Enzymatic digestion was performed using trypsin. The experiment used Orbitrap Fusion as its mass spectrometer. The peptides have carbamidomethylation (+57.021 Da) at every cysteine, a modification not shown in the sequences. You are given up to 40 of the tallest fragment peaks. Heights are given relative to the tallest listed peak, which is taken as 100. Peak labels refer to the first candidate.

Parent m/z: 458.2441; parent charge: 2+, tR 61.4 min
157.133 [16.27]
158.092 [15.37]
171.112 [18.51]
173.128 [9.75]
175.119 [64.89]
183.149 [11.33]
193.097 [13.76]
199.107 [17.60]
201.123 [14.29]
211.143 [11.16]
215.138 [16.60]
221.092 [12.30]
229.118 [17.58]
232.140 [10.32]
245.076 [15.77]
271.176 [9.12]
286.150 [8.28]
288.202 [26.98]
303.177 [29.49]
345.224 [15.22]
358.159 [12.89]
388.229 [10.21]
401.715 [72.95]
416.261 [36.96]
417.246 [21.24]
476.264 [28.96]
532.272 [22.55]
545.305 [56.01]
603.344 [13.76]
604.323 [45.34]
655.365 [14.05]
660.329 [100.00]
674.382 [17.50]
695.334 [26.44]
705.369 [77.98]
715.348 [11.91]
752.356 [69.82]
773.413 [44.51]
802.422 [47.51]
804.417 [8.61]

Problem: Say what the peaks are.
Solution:
  175.119 y1 +R
  232.140 y2 +G
  303.177 y3 +A
  416.261 y4 +I
  545.305 y5 +E
  660.329 y6 +D
  773.413 y7 +L
  158.092 y1-NH3
  286.150 y3-NH3
  358.159 internal-LDE

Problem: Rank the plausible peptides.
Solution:
#1 AALDEIAGR | 0.90
Probably mixed in: YGYDELR (2+), giving b2 221.092, y2 288.202, y3 417.246, y4 532.272, y5 695.334, y6 752.356